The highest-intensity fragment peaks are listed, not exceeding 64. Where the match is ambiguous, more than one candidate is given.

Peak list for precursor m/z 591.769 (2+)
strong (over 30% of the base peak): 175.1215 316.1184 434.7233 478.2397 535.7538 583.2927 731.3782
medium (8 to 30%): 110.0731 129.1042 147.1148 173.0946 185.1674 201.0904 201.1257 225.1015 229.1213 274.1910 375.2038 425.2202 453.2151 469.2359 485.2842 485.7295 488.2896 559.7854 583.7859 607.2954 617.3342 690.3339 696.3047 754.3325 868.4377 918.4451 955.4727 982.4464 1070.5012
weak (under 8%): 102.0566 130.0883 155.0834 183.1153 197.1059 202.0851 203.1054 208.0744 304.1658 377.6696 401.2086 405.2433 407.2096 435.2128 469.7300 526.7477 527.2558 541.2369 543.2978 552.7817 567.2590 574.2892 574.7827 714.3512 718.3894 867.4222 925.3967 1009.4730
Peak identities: y(1) = 175.1215 | y(2) = 274.1910 | y(5) = 607.2954 | y(6) = 754.3325 | y(6)++ = 377.6696 | y(7) = 867.4222 | y(8) = 982.4464 | b(2) = 201.0904 | b(3) = 316.1184 | y(5)-CH4SO = 543.2978 | y(6)-CH4SO = 690.3339 | y(8)-CH4SO = 918.4451 | a(2) = 173.0946 | E immonium = 102.0566
Peptide: AEDIM[Oxidation]AM[Oxidation]DVR
Certainty: 99%
Lower-ranked matches: none
Molecular formula: C46H79N13O19S2; Monoisotopic mass: 1181.5057 Da; Explained intensity: 24%; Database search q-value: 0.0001; From protein: Ribosomal silencing factor RsfS (rsfS, A0A4R9CG35); Neutral mass: 1181.523 Da; Order taken from the database: A1-E2, A6-D8

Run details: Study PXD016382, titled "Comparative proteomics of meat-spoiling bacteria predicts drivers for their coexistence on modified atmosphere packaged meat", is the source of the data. enzyme=trypsin. The spectra come from Q Exactive HF-X, and fragmentation was by HCD.